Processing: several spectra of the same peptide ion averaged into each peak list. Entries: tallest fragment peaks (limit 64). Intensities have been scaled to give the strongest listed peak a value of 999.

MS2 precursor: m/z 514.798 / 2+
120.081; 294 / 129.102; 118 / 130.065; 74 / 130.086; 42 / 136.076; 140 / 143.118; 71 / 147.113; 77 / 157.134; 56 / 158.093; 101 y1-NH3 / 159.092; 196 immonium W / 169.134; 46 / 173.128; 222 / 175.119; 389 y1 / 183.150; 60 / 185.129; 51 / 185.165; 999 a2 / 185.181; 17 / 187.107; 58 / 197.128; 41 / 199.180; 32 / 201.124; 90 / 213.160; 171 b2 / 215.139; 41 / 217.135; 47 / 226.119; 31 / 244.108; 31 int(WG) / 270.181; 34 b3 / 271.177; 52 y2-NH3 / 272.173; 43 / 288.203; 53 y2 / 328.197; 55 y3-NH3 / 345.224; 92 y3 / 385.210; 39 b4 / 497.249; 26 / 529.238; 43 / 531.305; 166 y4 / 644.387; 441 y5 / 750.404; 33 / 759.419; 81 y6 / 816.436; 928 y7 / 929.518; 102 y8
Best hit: VIGDIWGLR - almost certain
Chemical formula: C48H77N13O12; Calculated monoisotopic mass: 1027.5815 Da; Backbone bonds with an ion: 8 of 8; Residues whose order the peaks leave open: none

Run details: The sample comes from Escherichia coli. Precursors were fragmented using HCD.